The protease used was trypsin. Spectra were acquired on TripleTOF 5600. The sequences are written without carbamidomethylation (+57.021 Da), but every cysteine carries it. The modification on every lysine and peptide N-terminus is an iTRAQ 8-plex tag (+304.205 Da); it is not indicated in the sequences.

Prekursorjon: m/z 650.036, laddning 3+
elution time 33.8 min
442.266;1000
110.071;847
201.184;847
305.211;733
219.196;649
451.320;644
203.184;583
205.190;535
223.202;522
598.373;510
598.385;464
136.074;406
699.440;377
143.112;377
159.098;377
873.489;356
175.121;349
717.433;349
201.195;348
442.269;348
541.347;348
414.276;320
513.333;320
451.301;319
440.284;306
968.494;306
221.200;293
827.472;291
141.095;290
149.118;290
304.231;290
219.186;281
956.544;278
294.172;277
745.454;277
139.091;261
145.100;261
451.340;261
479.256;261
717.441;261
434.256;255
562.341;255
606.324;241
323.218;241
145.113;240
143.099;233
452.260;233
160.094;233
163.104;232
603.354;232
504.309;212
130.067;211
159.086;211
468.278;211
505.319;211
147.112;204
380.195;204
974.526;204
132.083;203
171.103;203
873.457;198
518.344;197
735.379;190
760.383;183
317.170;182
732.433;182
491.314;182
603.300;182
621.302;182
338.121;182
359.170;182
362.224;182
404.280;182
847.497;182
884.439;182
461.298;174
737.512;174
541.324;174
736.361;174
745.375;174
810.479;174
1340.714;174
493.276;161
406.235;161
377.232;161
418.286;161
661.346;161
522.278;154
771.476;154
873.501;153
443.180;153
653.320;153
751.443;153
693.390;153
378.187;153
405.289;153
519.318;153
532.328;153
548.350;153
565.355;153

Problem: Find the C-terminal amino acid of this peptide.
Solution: Lysine [K].

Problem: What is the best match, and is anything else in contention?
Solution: HVGFQTFQTFK 99%

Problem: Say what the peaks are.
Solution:
imm H: 110.071
whole tag: 305.211
a1: 414.276
b1: 442.269
y1: 451.320
b6-NH3^2: 479.256
b2: 541.347
b3: 598.373
y2: 598.385
y3: 699.440
y4-NH3: 810.479
b5: 873.489
b6-H2O: 956.544
b6: 974.526

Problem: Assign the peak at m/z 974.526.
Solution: The peak at m/z 974.526 is b6: the first 6 residues (HVGFQT), charge 1+.

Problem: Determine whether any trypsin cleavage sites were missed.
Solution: No missed sites.

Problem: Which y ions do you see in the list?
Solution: y1, y2 and y3.

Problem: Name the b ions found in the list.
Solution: b1, b2, b3, b5 and b6.